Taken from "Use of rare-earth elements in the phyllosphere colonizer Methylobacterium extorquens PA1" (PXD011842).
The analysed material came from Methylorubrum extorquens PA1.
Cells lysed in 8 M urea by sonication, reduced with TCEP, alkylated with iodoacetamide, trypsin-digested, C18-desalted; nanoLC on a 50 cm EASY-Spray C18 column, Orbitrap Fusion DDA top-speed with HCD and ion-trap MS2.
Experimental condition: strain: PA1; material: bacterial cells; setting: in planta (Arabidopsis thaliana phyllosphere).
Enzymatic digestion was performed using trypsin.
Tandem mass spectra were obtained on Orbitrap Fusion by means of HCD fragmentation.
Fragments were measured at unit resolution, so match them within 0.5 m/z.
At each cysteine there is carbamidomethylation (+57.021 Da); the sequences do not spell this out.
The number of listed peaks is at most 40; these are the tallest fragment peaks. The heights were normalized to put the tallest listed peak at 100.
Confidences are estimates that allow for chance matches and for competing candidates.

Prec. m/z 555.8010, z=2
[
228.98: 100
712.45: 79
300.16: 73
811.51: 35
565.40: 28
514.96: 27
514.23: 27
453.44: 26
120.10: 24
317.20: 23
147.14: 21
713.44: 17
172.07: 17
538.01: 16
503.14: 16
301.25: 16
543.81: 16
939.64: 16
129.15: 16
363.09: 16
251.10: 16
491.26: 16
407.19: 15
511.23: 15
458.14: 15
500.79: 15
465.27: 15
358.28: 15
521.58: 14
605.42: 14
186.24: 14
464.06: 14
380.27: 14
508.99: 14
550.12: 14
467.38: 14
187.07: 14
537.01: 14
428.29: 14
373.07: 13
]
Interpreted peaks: y1 +K at 147.14; y3 +GL at 317.20; y5 +TF at 565.40; y6 +F at 712.45; y7 +V at 811.51; y9 +GA at 939.64; b2 +[+43.0058]-GA at 172.07; b3 +G at 228.98; b4 +A at 300.16; y1-H2O at 129.15; immonium F at 120.10; y6 iso1 at 713.44
Interpretation: [+43.0058]-GAGAVFTFGLK
Match confidence: 85%
Next best: none close
Modifications: carbamylation on the N-terminus
Theoretical neutral mass: 1109.5869 Da
Precursor error: +0.5 ppm
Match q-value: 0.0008
Precursor neutral mass: 1109.587 Da
Residues whose order the peaks leave open: G1-A2, T7-F8, G9-L10